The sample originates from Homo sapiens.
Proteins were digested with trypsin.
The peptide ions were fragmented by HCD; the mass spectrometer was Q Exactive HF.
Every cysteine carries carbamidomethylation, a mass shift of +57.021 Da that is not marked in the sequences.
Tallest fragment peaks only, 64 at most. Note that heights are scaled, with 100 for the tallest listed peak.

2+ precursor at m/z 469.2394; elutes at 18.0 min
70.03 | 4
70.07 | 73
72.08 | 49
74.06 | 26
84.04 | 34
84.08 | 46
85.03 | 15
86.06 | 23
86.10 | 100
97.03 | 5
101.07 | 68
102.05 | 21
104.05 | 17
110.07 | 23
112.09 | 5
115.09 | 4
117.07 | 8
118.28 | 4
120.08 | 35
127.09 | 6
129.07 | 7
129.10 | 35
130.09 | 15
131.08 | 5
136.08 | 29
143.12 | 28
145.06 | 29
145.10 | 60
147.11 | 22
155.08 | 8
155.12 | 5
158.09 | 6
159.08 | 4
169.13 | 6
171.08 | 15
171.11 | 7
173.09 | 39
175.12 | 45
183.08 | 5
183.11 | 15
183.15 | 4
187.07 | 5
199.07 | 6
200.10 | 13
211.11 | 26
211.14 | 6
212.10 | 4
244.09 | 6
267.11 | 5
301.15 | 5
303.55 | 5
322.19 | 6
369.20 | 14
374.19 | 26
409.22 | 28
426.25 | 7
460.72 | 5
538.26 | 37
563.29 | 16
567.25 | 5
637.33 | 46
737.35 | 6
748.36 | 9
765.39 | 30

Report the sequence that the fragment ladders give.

The 2+ precursor ion, m/z 469.2394, has neutral mass 936.464 Da.

Beginning at water plus a proton (19.018), read the y ions from the C-terminus:
y1 175.12: +156.10 = R
y2 322.19: +147.07 = F
y3 409.22: +87.03 = S
y4 538.26: +129.04 = E
y5 637.33: +99.07 = V
y6 765.39: +128.06 = Q
Step from the final y ion to the whole peptide (MH+): 172.08 = a gap consistent with A + T

From the N-terminus, the b series, with one proton (1.007) as its origin:
b2 173.09: +172.08 = a gap consistent with A + T
b3 301.15: +128.06 = Q

These steps get as far as [172.08 Da]QVESFR, leaving the gaps open.

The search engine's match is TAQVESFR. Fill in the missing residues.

Gap 172.08 -> TA (172.085)
The whole peptide comes to 936.466 Da, against 936.464 measured.

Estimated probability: 99%
Labelled peaks:
  72.08 imm. V
  74.06 a1
  84.04 imm. E-H2O
  101.07 imm. Q
  102.05 imm. E
  112.09 imm. R-NH3
  120.08 imm. F
  145.10 a2
  155.08 b2-H2O
  158.09 y1-NH3
  173.09 b2
  175.12 y1
  301.15 b3
  322.19 y2
  374.19 y6-H2O(2+)
  409.22 y3
  460.72 prec-NH3(2+)
  538.26 y4
  637.33 y5
  748.36 y6-NH3
  765.39 y6